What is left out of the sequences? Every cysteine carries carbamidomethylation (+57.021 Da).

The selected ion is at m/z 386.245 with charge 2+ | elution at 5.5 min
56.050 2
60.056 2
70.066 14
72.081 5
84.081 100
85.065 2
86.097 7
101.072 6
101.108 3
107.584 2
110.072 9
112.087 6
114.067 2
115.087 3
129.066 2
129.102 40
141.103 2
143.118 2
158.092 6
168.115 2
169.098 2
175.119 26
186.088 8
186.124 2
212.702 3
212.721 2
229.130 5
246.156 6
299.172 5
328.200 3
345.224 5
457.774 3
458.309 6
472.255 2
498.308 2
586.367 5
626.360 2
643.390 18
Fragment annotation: 175.119 y(1) | 246.156 y(2) | 458.309 y(4) | 586.367 y(5) | 643.390 y(6) | 186.124 b(2) | 158.092 y(1)-17 | 229.130 y(2)-17 | 626.360 y(6)-17 | 168.115 b(2)-18 | 169.098 b(2)-17 | 101.108 a(1) | 72.081 Imm-V | 84.081 Imm-K-17 | 86.097 Imm-L/I | 101.072 Imm-Q | 112.087 Imm-R-17
Assignment: KGQVLAR
Estimated confidence: strong, 95%
Other contenders: none in contention
Mods: none
Elemental formula: C33H62N12O9
Calculated mass: 770.4763 Da
Matched intensity: 65%
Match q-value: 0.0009
Precursor neutral mass: 770.475 Da
Residues the ladder does not order: V4-L5

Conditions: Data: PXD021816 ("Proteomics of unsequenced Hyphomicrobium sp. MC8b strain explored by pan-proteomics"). The sample comes from Hyphomicrobium sp. MC8b. Sample details: strain: MC8b; material: cells; medium: mineral minimal medium; time: exponential phase; genome: PRJEB40967. For digestion, trypsin was used. The mass spectrometer was Q Exactive HF.